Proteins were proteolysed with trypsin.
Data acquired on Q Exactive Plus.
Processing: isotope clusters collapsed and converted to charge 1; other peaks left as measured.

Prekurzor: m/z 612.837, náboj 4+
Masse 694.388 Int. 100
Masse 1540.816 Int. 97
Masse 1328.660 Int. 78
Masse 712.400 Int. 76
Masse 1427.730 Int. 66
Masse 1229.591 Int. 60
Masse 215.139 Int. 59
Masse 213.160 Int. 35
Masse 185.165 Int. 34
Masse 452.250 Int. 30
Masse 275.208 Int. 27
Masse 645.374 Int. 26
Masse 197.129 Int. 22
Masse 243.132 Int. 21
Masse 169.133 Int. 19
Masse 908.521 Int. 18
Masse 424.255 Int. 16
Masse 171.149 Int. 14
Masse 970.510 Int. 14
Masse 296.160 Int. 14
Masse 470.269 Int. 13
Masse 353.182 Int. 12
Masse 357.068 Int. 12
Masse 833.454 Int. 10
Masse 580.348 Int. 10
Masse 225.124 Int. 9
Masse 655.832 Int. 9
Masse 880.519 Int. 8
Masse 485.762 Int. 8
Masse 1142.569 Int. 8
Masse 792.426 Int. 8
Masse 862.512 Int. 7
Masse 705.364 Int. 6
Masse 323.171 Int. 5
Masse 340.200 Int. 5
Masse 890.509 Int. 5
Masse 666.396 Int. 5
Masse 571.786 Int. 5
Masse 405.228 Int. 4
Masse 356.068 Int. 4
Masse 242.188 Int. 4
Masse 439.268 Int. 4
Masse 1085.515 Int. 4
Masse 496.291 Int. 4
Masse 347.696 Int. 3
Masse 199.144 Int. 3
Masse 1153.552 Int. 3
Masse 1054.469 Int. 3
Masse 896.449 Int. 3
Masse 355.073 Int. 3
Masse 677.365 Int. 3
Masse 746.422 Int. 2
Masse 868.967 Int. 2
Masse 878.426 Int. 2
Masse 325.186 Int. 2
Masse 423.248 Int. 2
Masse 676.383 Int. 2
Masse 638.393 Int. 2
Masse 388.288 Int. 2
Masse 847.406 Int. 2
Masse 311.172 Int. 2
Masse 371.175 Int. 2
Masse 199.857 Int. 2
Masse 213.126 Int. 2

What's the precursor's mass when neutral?
With 1.00728 as the proton mass, (m/z − 1.00728) × 4 = 2447.319 Da.

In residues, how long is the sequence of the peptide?
23 residues.

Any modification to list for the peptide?
Yes, carbamidomethylation on C20.

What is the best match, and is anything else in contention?
1) ELAGVKNPVIVVSGDHSTPC[Carbamidomethyl]IKK [confident]

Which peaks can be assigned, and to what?
694.39  b7-H2O
1540.82  y14
1328.66  y12
712.40  b7
1427.73  y13
1229.59  y11
215.14  a2
213.16  int VI
185.17  int VI-CO
452.25  b5-H2O
275.21  y2
645.37  y5
197.13  int PV
243.13  b2
169.13  int PV-CO
908.52  b9
424.26  int NPVI
171.15  int VV-CO
970.51  y8
296.16  b3-H2O
353.18  b4-H2O
833.45  y7
580.35  b6-H2O
225.12  b2-H2O
655.83  y12-H2O²⁺
880.52  a9
485.76  y8²⁺
1142.57  y10
792.43  b8-NH3
705.36  y13-H2O²⁺
340.20  int KNP
890.51  b9-H2O
571.79  y10²⁺
405.23  b8²⁺
439.27  int VKNP
347.70  b7-H2O²⁺
199.14  int VV
746.42  y6
868.97  y16²⁺
388.29  y3
311.17  int NPV
371.18  int PC[Carbamidomethyl]I

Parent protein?
2,3-bisphosphoglycerate-independent phosphoglycerate mutase (apgM, A0A060HI05), residues 359 to 381.